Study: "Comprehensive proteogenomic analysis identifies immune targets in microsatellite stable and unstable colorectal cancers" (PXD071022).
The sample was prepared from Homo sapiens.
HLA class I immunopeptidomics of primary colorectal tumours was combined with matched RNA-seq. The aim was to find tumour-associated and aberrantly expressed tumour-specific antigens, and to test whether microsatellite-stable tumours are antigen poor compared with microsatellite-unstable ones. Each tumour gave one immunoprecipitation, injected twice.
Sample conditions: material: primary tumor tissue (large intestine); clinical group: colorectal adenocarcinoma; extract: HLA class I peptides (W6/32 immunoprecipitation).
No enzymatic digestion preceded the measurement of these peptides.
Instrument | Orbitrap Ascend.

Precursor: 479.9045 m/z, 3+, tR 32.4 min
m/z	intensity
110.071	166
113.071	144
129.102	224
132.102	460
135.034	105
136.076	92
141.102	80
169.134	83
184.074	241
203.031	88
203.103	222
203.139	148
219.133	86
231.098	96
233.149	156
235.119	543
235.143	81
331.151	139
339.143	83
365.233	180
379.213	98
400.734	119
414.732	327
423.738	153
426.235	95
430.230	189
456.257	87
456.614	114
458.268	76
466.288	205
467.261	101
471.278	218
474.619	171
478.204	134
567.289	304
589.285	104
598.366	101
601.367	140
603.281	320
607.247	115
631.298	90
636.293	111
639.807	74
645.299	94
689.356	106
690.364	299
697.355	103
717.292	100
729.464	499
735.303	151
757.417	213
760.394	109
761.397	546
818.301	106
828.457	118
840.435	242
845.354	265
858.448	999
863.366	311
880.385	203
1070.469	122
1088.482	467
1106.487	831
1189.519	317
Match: HPNEEQQKDVTL
Est. probability: 99%
Modified residues: none
Mass error: +1.5 ppm
Explained intensity: 32%
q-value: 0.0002
Species: Homo sapiens
Precursor neutral mass: 1436.692 Da
Identified fragments:
b9 1106.487
b2 235.119
b9-18 1088.482
y1 132.102
b10^2 603.281
b7 863.366
b7-18 845.354
Imm-H 110.071
y2 233.149
b6 735.303
b3-18 331.151
b4 478.204
b5 607.247
b6-18 717.292